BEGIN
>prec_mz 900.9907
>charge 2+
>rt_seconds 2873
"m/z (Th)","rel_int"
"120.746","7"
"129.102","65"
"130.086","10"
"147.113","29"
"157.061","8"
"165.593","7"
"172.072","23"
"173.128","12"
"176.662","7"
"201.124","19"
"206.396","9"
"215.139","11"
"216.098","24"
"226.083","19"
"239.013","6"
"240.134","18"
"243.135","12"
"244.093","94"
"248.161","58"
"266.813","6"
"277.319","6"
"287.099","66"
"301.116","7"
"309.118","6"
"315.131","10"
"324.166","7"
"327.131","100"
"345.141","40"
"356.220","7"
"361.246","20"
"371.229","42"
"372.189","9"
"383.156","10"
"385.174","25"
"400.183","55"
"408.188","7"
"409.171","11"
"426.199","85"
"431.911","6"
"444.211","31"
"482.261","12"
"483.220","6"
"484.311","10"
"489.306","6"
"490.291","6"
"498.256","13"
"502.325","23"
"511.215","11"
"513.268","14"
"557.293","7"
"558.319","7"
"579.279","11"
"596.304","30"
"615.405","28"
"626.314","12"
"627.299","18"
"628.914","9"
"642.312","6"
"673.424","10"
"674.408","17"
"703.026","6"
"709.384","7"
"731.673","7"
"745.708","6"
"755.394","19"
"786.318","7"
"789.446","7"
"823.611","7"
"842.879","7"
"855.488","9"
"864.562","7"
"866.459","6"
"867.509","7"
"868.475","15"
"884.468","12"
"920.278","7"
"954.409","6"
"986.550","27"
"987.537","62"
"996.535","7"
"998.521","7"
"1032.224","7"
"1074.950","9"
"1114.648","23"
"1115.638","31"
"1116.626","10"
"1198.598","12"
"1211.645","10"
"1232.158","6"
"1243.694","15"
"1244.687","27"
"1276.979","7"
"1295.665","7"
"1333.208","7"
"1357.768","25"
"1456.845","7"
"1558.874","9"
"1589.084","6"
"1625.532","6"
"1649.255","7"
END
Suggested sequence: NETVIEKPTDALQ(+0.98)ITK
P(correct): 90%
Alternative assignments: -
Molecular formula: C78H133N19O29; Calculated monoisotopic mass: 1799.9517 Da; Precursor error: +8.4 ppm; Bonds covered: 13 of 15; From protein: Titin (TTN, Q8WZ42); Organism: Homo sapiens; Observed mass: 1799.967 Da; Order not shown by the fragments: N1-E2, P8-T9
Fragment matches: 129.102 y1-18; 130.086 y1-17; 147.113 y1; 173.128 internal-TV-28; 201.124 internal-TV; 215.139 internal-IT; 216.098 a2; 226.083 b2-18; 243.135 internal-IE; 244.093 b2; 248.161 y2; 327.131 b3-18; 345.141 b3; 356.220 internal-LQ(+0.98)I; 361.246 y3; 371.229 internal-IEK; 385.174 internal-PTDA; 426.199 b4-18; 444.211 b4; 490.291 y4; 498.256 b9-17^2; 557.293 b5; 558.319 y10^2; 627.299 internal-PTDALQ(+0.98); 674.408 y6; 789.446 y7; 987.537 y9; 1115.638 y10; 1198.598 b11; 1244.687 y11; 1357.768 y12; 1456.845 y13

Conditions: Source organism: Homo sapiens. Conditions of this sample: clinical group: histologically normal; time: adult; material: heart; extract: basic reversed-phase peptide fractionation; method: basic reversed-phase fractionation, LTQ Orbitrap Elite; fraction: 03. Cleavage enzyme: trypsin. The fragments were produced by HCD.